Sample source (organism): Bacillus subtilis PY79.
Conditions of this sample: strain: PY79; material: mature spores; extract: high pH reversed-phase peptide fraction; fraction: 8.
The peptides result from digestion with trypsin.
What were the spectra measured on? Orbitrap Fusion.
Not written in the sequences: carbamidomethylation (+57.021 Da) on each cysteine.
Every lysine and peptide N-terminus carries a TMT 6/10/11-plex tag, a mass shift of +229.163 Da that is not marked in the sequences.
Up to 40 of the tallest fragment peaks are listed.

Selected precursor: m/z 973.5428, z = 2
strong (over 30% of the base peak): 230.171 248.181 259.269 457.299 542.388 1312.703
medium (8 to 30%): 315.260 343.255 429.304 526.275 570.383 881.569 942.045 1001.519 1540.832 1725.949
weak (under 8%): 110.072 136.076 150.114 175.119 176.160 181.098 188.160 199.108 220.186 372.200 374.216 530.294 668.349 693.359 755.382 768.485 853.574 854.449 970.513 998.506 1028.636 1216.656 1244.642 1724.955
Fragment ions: 457.30 -> b2, 230.17 -> intact tag, 1312.70 -> y14-CH4SO, 542.39 -> a3, 570.38 -> b3, 343.26 -> b1, 315.26 -> a1, 429.30 -> a2, 1001.52 -> y11-CH4SO, 881.57 -> b6, 768.49 -> b5, 854.45 -> y10-CH4SO, 755.38 -> y9-CH4SO, 1028.64 -> b7, 374.22 -> y4, 175.12 -> y1, 853.57 -> a6, 668.35 -> y8-CH4SO
First choice: INIPTIFVSGGPM(ox)AAGR (confidence 99%)
Modified residues: oxidation on M13
Formula: C84[13C]4H145N22[15N]O24S
Precursor error: +2.7 ppm
Explained intensity: 54%
Bonds covered: 8 of 16
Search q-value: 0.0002
Source protein: Dihydroxy-acid dehydratase (ilvD, P51785)
Organism: Bacillus subtilis